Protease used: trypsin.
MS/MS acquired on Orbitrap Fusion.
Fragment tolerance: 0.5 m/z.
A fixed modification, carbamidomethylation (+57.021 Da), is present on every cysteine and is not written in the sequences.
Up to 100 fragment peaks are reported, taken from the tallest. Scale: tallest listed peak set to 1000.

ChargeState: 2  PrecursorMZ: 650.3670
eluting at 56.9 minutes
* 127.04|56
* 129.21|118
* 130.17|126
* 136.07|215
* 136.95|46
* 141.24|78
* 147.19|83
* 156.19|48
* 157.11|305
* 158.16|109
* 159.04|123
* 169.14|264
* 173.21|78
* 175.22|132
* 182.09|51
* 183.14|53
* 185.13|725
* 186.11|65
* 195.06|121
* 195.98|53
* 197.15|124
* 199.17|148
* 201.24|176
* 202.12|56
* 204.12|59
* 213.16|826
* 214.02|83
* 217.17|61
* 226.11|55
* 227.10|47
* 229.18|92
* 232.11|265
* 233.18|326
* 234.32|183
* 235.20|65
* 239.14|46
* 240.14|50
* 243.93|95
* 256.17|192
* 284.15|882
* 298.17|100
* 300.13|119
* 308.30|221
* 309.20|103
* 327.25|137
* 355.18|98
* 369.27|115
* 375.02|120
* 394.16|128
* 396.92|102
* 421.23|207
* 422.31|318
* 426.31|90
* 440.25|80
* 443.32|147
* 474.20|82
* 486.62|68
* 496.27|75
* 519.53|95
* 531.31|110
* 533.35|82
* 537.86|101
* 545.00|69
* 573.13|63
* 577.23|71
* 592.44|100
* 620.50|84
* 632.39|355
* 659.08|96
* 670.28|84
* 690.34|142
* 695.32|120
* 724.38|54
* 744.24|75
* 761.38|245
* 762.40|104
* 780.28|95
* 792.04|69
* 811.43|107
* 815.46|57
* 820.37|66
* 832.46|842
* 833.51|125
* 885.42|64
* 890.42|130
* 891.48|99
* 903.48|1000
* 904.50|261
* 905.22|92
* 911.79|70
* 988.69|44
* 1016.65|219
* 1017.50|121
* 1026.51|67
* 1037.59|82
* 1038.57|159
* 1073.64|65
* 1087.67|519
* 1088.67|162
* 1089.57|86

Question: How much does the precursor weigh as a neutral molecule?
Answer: That works out to 1298.719 Da: (m/z − 1.00728) × 2.

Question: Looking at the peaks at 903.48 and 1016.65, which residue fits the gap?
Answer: The gap amounts to 113.17; the matching residue is leucine or isoleucine (L/I) at residue mass 113.08.

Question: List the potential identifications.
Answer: VLAIAAETGIEGR
Match confidence: 99%

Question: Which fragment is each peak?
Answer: 157.11 [y1-18], 175.22 [y1], 185.13 [a2], 213.16 [b2], 232.11 [y2], 256.17 [a3], 284.15 [b3], 369.27 [a4], 440.25 [a5], 474.20 [y4], 531.31 [y5], 632.39 [y6], 761.38 [y7], 762.40 [y7 13C], 815.46 [y8-17], 832.46 [y8], 833.51 [y8 13C], 885.42 [y9-18], 903.48 [y9], 904.50 [y9 13C], 1016.65 [y10], 1017.50 [y10 13C], 1087.67 [y11], 1088.67 [y11 13C]

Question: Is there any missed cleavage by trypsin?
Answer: Missed cleavages: none.

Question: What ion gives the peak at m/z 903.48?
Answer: The peak at m/z 903.48 is the ion y9, which here means the last 9 residues (AAETGIEGR), charge 1+.

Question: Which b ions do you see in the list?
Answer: b2 and b3.

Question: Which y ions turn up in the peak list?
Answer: y1, y2, y4, y5, y6, y7, y8, y9, y10 and y11.